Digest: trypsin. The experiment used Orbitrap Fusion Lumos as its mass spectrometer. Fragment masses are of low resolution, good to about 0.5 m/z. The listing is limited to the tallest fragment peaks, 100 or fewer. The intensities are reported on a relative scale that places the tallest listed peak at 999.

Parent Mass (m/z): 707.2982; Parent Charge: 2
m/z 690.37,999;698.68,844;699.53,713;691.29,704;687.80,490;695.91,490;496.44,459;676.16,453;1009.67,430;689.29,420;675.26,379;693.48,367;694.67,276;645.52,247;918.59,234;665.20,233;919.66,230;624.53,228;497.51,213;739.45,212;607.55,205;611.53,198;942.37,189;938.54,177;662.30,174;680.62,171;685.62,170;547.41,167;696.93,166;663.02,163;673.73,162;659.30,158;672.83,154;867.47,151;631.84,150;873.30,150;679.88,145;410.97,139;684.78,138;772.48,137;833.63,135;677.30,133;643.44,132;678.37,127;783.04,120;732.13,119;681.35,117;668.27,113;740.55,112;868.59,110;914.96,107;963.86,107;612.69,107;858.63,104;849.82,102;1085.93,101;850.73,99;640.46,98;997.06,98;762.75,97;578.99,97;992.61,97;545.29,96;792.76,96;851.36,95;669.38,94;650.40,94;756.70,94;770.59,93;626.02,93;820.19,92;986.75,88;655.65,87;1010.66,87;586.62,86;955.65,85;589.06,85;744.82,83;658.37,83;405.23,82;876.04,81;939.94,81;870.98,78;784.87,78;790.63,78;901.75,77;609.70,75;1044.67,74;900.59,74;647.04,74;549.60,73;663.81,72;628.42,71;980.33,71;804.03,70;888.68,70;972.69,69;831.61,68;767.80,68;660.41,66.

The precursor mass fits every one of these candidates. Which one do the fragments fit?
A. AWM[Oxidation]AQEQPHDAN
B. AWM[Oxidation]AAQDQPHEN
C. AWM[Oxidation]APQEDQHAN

Select B (AWM[Oxidation]AAQDQPHEN). Number of matched b and y ions: 5 for A, 12 for B and 4 for C.

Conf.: confident, 99%
Peak labels:
* 496.44 = y4
* 547.41 = b5
* 624.53 = y5
* 698.68 = parent-H2O++
* 739.45 = y6
* 740.55 = y6 M+1
* 772.48 = b7-H2O
* 790.63 = b7
* 867.47 = y7
* 900.59 = b8-H2O
* 918.59 = b8
* 938.54 = y8
* 992.61 = y9-NH3
* 1009.67 = y9
* 1010.66 = y9 M+1